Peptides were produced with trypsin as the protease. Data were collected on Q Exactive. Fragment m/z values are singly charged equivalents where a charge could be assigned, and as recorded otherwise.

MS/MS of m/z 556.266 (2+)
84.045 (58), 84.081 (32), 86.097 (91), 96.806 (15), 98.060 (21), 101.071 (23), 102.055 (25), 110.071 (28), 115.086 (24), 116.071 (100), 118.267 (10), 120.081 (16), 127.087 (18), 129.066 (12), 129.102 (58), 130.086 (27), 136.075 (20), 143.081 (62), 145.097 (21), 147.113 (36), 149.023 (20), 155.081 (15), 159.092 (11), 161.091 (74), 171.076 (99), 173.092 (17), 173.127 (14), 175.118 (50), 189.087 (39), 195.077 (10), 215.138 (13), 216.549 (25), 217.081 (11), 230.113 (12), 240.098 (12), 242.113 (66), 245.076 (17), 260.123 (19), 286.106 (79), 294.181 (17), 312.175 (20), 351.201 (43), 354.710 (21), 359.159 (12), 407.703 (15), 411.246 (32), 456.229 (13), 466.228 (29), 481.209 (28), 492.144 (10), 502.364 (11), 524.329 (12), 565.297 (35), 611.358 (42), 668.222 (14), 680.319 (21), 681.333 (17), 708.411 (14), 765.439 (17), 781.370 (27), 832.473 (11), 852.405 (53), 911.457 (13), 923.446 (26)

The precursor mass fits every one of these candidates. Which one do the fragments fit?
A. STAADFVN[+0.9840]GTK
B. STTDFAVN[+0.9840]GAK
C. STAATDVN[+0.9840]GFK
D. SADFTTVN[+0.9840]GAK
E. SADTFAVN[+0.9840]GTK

Candidate C, STAATDVN[+0.9840]GFK. The b and y ions that match come to 6 for A, 3 for B, 11 for C, 1 for D and 1 for E.

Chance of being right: 0.99
Fragment ions: 147.11: y1; 294.18: y2; 351.20: y3; 466.23: y4; 565.30: y5; 680.32: y6; 781.37: y7; 852.41: y8; 923.45: y9; 189.09: b2; 260.12: b3; 129.10: y1-H2O; 130.09: y1-NH3; 171.08: b2-H2O; 242.11: b3-H2O; 161.09: a2; 84.08: imm(K-NH3); 120.08: imm(F)